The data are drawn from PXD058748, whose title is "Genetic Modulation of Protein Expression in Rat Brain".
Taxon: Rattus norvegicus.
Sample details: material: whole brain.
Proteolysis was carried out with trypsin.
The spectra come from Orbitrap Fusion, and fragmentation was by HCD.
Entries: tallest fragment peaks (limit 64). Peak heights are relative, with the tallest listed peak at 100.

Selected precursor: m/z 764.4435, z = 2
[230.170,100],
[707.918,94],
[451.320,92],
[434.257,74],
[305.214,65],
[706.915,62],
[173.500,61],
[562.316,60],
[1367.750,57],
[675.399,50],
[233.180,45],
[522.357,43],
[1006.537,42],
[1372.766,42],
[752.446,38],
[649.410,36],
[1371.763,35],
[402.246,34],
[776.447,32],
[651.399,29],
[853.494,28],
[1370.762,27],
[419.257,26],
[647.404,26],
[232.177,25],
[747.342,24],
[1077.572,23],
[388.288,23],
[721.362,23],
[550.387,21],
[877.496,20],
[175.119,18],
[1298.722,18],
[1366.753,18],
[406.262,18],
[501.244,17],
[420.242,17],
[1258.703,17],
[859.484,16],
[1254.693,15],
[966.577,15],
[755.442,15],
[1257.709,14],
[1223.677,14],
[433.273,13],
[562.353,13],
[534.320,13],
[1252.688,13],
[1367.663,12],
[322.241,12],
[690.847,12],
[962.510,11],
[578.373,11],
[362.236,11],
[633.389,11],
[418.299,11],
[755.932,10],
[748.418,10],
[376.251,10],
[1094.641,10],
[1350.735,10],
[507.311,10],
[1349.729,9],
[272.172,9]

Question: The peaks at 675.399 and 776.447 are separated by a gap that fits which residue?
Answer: The distance between the peaks is 101.048, which fits the residue mass of threonine (T), 101.048.

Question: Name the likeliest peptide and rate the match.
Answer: [TMTpro]-EQLTTEAK[TMTpro], probability 99%

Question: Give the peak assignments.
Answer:
tag ion: 305.214
a1: 406.262
b1: 434.257
y1: 451.320
y2: 522.357
a2: 534.320
b2: 562.316
y3-H2O: 633.389
a3: 647.404
y3: 651.399
b3: 675.399
y4: 752.446
precursor-H2O^2: 755.442
precursor-NH3^2: 755.932
b4: 776.447
y5: 853.494
b5-H2O: 859.484
b5: 877.496
y6: 966.577
b6: 1006.537
b7: 1077.572
y7: 1094.641

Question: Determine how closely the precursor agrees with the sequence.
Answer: Using the theoretical m/z of 764.4473, one obtains an error of -5.0 ppm.

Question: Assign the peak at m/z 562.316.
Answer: m/z 562.316, ion b2, the first 2 residues (EQ), charge 1+.

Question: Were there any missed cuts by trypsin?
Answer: No missed cleavages.

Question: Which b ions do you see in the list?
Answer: b1, b2, b3, b4, b5, b6 and b7.